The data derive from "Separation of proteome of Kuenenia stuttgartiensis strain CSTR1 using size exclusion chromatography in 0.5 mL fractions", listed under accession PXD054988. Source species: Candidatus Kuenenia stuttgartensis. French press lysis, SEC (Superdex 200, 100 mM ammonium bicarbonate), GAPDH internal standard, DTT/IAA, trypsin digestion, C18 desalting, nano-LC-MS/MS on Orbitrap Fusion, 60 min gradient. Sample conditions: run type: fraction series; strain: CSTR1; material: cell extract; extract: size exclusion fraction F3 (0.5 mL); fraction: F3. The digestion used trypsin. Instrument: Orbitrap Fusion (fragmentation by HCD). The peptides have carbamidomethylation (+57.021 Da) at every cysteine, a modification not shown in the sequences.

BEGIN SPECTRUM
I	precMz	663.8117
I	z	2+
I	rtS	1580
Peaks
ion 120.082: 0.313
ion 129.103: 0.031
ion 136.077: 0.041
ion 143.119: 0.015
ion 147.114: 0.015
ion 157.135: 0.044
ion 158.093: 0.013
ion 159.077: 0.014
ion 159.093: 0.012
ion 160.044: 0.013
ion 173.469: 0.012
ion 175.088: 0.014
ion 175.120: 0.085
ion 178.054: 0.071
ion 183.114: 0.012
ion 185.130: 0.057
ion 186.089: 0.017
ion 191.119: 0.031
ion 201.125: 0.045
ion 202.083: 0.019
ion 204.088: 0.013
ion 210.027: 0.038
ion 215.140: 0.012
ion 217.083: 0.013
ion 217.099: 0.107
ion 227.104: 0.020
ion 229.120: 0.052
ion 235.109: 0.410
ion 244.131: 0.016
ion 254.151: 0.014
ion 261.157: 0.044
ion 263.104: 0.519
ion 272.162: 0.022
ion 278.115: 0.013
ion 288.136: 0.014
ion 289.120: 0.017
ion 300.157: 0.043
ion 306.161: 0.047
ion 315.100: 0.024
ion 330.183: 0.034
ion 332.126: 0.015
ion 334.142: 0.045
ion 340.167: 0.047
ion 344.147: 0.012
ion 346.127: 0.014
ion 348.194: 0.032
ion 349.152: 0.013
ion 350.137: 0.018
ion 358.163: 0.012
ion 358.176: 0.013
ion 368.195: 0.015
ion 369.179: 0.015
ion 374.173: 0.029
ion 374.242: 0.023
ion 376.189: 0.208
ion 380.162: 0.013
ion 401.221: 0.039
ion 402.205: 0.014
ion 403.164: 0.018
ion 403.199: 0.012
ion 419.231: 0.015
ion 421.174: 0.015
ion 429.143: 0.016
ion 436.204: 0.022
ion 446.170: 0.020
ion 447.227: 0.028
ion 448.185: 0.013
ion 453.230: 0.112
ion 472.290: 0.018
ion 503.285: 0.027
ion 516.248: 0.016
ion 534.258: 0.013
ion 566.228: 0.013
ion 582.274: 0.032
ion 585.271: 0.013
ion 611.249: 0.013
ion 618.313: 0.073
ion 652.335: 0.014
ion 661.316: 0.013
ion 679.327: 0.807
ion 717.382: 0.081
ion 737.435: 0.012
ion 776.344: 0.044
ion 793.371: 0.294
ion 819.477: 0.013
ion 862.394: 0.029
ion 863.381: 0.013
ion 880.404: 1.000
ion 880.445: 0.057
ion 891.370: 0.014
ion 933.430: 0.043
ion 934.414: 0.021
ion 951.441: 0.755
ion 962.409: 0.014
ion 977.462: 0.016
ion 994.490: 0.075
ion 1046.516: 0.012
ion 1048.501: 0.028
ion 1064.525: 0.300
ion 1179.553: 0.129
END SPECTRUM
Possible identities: {"FDLASNPEFMR": "very strong"}
Modifications: none
Chemical formula: C59H87N15O18S
Share of listed intensity explained: 80%
Bond coverage: 10 of 10
From protein: UDP-glucose 6-dehydrogenase (tuaD, Q1Q302)
Taxon: Kuenenia stuttgartiensis
Neutral mass: 1325.609 Da
Fragment matches: 120.082: Imm-F; 157.135: LA-CO internal; 158.093: y1-NH3; 159.077: AS internal; 175.120: y1; 185.130: LA internal; 201.125: DL-CO internal; 202.083: SN internal; 227.104: PE internal; 229.120: DL internal; 235.109: a2; 254.151: LAS-H2O internal; 263.104: b2; 272.162: LAS internal; 300.157: DLA internal; 306.161: y2; 340.167: y5++; 348.194: a3; 358.176: b3-H2O; 374.173: PEF internal; 376.189: b3; 419.231: a4; 436.204: y3-NH3; 447.227: b4; 453.230: y3; 516.248: b5-H2O; 534.258: b5; 582.274: y4; 661.316: y5-H2O; 679.327: y5; 776.344: y6-NH3; 793.371: y6; 862.394: y7-H2O; 863.381: y7-NH3; 880.404: y7; 933.430: y8-H2O; 934.414: y8-NH3; 951.441: y8; 1046.516: y9-H2O; 1064.525: y9; 1179.553: y10